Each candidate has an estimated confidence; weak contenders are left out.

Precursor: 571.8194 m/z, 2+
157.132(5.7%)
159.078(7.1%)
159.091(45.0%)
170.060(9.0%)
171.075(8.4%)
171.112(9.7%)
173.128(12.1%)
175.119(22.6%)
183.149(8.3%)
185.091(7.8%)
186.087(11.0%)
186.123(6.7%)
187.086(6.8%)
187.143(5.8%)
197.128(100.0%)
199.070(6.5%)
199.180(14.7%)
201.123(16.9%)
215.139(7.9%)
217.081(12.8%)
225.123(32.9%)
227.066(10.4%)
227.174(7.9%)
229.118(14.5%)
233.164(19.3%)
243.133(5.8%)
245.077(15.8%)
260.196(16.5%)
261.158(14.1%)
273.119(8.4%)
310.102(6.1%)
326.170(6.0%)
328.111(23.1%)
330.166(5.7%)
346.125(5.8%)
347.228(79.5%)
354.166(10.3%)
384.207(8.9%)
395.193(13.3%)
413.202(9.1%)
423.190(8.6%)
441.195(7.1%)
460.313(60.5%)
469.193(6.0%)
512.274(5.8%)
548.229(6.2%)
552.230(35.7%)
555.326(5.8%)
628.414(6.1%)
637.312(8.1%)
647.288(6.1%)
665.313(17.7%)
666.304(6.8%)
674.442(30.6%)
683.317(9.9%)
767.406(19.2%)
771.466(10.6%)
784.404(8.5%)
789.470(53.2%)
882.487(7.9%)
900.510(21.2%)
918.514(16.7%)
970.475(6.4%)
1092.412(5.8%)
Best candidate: (-17.03)-QIEDTIISLK (confidence 99%)
Mods: cyclisation to pyroglutamate on the N-terminus; Calculated mass: 1141.6231 Da; Precursor error: +1.0 ppm; Bonds covered: 6 of 9; Observed mass: 1141.624 Da
Peak identities: 260.196 -> y2; 347.228 -> y3; 460.313 -> y4; 674.442 -> y6; 789.470 -> y7; 918.514 -> y8; 225.123 -> b2; 354.166 -> b3; 469.193 -> b4; 683.317 -> b6; 771.466 -> y7-H2O; 900.510 -> y8-H2O; 552.230 -> b5-H2O; 665.313 -> b6-H2O; 666.304 -> b6-NH3; 197.128 -> a2; 326.170 -> a3; 441.195 -> a4; 173.128 -> internal-IS-CO; 187.143 -> internal-TI-CO; 199.070 -> internal-DT-H2O; 199.180 -> internal-II-CO; 201.123 -> internal-IS; 215.139 -> internal-TI; 217.081 -> internal-DT; 227.066 -> internal-ED-H2O; 227.174 -> internal-II; 243.133 -> internal-IE; 245.077 -> internal-ED; 328.111 -> internal-EDT-H2O; 330.166 -> internal-DTI; 346.125 -> internal-EDT

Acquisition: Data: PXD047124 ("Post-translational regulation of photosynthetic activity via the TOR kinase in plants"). In terms of species, the sample is from Nicotiana benthamiana. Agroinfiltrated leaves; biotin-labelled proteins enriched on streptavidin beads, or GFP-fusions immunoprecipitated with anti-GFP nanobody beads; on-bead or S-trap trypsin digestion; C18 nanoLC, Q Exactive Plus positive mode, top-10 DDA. Sample conditions: material: leaf; treatment: biotin labelling; time: 30 min; extract: streptavidin enrichment of biotinylated proteins. Digestion protease: trypsin. MS2 fragmentation method: HCD.